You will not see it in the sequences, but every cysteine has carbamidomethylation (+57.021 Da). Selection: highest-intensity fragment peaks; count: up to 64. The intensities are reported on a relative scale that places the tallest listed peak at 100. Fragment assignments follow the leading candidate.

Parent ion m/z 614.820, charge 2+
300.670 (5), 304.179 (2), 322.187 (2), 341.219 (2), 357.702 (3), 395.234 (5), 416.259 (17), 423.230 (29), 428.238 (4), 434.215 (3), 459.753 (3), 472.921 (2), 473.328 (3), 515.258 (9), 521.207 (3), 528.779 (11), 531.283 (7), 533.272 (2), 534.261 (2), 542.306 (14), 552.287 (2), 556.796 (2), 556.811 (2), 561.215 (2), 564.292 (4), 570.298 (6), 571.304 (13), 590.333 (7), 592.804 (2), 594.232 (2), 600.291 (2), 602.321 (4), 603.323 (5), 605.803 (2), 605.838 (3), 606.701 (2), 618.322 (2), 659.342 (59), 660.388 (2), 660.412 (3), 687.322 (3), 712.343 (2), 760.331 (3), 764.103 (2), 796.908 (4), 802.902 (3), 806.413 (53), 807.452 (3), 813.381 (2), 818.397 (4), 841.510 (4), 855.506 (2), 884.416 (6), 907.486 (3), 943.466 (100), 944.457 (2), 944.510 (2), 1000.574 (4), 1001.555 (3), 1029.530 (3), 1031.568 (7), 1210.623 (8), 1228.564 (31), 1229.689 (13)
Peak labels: [(943.466, "y9"), (659.342, "y7"), (806.413, "y8"), (423.230, "b4"), (416.259, "y4"), (542.306, "a5"), (528.779, "y10(2+)"), (531.283, "y5"), (570.298, "b5"), (884.416, "b9"), (395.234, "a4"), (564.292, "y11(2+)"), (602.321, "y6"), (813.381, "b8"), (322.187, "int(AIH)"), (552.287, "b5-H2O")]
Assignment: TAIHFGADALGR - almost certain
Modified residues: none
Calculated mass: 1227.6360 Da
Bonds covered: 9 of 11
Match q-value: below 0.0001
Neutral mass: 1227.625 Da
Order not fixed by the main ion series: L10-R12

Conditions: Cleaved with trypsin.